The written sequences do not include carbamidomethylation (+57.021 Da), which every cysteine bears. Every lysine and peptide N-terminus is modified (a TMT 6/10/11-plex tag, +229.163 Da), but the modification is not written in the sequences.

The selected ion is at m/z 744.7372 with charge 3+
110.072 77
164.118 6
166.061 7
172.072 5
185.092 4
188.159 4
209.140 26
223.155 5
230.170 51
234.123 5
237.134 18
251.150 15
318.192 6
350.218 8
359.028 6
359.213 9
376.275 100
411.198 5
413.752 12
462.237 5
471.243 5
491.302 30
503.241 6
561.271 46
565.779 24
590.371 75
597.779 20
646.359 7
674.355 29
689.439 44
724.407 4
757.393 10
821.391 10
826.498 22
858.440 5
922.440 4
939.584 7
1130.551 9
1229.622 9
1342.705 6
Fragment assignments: 110.072 = imm(H), 172.072 = int. NG, 209.140 = int. HV-CO, 223.155 = int. IH-CO, 230.170 = whole tag, 237.134 = int. HV, 251.150 = int. IH, 350.218 = int. VIH, 359.213 = b1+, 376.275 = y1+, 413.752 = y5++, 491.302 = y2+, 561.271 = b3+, 590.371 = y3+, 646.359 = a4+, 674.355 = b4+, 689.439 = y4+, 757.393 = b5-CH4SO+, 821.391 = b5+, 826.498 = y5+, 858.440 = b6-CH4SO+, 922.440 = b6+, 939.584 = y6+, 1130.551 = b9-CH4SO+, 1229.622 = b10-CH4SO+, 1342.705 = b11-CH4SO+
Putative peptide: ESDIM(ox)TTNGVIHVVDK (confident)
Elemental formula: C90[13C]8H164N22[15N]2O32S | Monoisotopic mass: 2231.1873 Da | Precursor error: +1.1 ppm | Explained intensity: 86% | Stretches of unproven order: S2-D3, T7-V10

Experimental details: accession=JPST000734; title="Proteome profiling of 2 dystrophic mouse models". Sample origin: Mus musculus. Sample details: strain: C57BL/6 background; material: tibialis anterior muscle; health: mixed: healthy and Duchenne muscular dystrophy models; multiplexed genotypes: wild type, mdx, mdx52 (3 mice each); fraction: IEF fraction 50. Peptides were produced with trypsin as the protease. Instrument: Q Exactive; fragmentation: HCD.